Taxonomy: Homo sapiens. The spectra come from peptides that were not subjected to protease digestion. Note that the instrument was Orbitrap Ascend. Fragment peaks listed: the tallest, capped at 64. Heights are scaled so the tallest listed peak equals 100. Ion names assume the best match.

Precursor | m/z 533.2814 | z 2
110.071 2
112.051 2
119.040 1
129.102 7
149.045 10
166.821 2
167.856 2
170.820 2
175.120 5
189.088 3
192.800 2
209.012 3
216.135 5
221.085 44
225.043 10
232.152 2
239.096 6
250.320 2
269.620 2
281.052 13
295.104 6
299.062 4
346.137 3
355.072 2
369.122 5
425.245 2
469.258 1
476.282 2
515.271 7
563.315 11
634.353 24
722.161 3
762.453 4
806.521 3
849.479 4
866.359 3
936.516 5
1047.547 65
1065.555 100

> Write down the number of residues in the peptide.
10 residues in total.

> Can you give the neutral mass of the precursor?
Neutral mass: 1064.548 Da; formula: (m/z − 1.00728) × 2.

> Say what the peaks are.
| m/z | ion |
|---|---|
| 175.12 | y1 |
| 189.09 | a2 |
| 425.25 | y8++ |
| 476.28 | y4 |
| 563.32 | y5 |
| 634.35 | y6 |
| 762.45 | y7 |
| 849.48 | y8 |
| 936.52 | y9 |
| 1065.56 | p |

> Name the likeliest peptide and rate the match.
ESSKASSITR
ID confidence: 99%
Could also be: none found

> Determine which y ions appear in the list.
y1, y4, y5, y6, y7, y8 and y9.

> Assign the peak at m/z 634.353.
The peak at m/z 634.353 is assigned to y6, which represents the last 6 residues (ASSITR), charge 1+.

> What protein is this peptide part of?
CAP-Gly domain-containing linker protein 1 (CLIP1, P30622), residues 814 to 823.